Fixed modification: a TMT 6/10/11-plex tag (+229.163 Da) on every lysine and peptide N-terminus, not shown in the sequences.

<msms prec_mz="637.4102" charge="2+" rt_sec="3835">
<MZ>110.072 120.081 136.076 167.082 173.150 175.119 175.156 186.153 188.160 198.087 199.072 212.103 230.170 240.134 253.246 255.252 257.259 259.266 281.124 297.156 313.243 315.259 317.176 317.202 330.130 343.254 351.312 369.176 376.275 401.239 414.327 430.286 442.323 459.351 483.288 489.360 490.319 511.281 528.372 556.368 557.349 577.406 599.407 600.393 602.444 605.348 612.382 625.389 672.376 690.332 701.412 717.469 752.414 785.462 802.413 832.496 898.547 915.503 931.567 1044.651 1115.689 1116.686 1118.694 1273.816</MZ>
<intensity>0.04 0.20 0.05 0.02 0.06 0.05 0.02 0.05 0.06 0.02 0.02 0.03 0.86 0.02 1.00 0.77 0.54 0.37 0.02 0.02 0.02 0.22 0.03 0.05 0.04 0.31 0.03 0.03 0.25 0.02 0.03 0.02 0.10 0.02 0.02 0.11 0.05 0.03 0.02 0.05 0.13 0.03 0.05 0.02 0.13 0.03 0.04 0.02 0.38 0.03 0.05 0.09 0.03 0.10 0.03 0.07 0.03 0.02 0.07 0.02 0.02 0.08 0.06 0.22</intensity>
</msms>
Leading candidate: IVDDLLK (confidence 98%)
Modified residues: only the fixed ones
Elemental formula: C53[13C]8H106N10[15N]2O16
Theoretical neutral mass: 1272.8059 Da
Precursor mass error: -0.0 ppm
Explained intensity: 42%
Bond coverage: 6 of 6
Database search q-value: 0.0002
Observed mass: 1272.806 Da
Stretches of unproven order: none
Peak identities: y1 376.275; y2 489.360; y3 602.444; y4 717.469; y5 832.496; y6 931.567; b1 343.254; b2 442.323; b3 557.349; b4 672.376; b5 785.462; b6 898.547; a1 315.259; a2 414.327; prec 1273.816; int. VDD 330.130; cleaved tag 230.170

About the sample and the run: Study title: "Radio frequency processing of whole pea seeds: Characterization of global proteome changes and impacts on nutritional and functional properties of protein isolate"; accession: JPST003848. Species of origin: Lathyrus oleraceus subsp. oleraceus. Yellow pea seeds were treated with radio frequency processing and the protein isolate was analysed by TMT-labelled global proteomics. Runs are fractions of two TMT plexes; the mixed conditions are labelled within each run. Sample details: material: seed protein isolate. Proteins were cut into peptides with trypsin. Acquisition instrument: Q Exactive.